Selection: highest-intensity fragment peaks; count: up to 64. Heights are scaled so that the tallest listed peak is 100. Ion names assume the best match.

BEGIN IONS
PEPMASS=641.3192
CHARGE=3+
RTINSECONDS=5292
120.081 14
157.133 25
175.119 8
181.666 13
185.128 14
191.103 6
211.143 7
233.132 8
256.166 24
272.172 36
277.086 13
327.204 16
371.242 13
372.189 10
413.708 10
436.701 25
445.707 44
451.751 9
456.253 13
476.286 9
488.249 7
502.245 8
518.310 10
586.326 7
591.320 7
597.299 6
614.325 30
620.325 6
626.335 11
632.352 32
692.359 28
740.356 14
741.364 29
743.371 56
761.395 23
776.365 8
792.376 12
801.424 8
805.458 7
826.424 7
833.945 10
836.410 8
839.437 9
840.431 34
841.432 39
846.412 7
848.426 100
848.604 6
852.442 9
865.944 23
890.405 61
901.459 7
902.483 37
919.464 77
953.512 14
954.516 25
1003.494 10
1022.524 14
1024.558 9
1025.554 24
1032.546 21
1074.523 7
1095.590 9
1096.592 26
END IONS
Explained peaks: y1 = 175.119, y2 = 272.172, y3 = 371.242, y4 = 518.310, y5 = 632.352, y6 = 761.395, y7 = 848.426, y8 = 919.464, y9 = 1032.546, b5 = 614.325, b6 = 743.371, b6^2+ = 372.189, b7 = 890.405, b7^2+ = 445.707, b8 = 1003.494, b8^2+ = 502.245, b9 = 1074.523, b13^2+ = 776.365, y8-H2O = 901.459, b5-NH3 = 597.299, b7-H2O^2+ = 436.701, internal IA-CO = 157.133, internal IA = 185.128, internal EM(+15.99) = 277.086, imm F = 120.081
First choice: QRDTLEM(+15.99)IASENFVPR, 0.99
Modifications: oxidation on M7 | Error: -0.3 ppm | Backbone bonds with an ion: 11 of 15 | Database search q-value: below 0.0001 | Source protein: Serine hydroxymethyltransferase 1 (glyA1, P9WGI9) | Residues: 35-50 | Taxon: Mycobacterium tuberculosis | Neutral mass: 1920.936 Da

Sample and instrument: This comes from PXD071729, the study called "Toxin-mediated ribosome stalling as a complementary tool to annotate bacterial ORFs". Sample species: Mycobacterium tuberculosis H37Rv. The peptides come from proteins digested with trypsin. Instrument for these spectra: Orbitrap Eclipse.